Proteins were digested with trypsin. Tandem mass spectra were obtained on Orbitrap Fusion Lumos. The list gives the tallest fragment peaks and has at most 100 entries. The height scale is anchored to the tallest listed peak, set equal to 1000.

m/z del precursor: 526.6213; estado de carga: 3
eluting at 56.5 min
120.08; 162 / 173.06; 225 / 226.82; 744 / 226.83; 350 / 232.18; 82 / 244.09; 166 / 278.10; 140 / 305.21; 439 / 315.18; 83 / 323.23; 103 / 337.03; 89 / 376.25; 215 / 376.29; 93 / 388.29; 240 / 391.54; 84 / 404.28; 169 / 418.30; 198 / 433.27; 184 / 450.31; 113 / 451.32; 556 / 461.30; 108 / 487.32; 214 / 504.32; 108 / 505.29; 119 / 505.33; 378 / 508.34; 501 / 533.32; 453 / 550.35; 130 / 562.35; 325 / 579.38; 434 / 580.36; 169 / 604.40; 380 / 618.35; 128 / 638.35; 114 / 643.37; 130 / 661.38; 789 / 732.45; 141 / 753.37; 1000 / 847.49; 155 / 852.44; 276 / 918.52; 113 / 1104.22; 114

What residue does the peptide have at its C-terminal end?
Lysine (K).

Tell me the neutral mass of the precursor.
The neutral mass is 1576.842 Da, from (m/z − 1.00728) × 3.

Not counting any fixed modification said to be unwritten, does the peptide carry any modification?
Yes, the peptide is modified: a TMTpro tag on the N-terminus, oxidation on M6 and a TMTpro tag on K9.

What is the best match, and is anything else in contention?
{"[TMTpro]-AFDDVM[Oxidation]AGK[TMTpro]": 0.99}

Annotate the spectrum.
120.08: Imm-F
305.21: tag ion
376.25: b1
451.32: y1
505.29: parent-CH4SO+++
508.34: y2
562.35: y3-NH3
579.38: y3
638.35: b3
753.37: b4
852.44: b5

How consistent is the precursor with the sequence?
m/z calculated: 526.6212. Resulting error: +0.3 ppm.

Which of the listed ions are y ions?
y1, y2 and y3.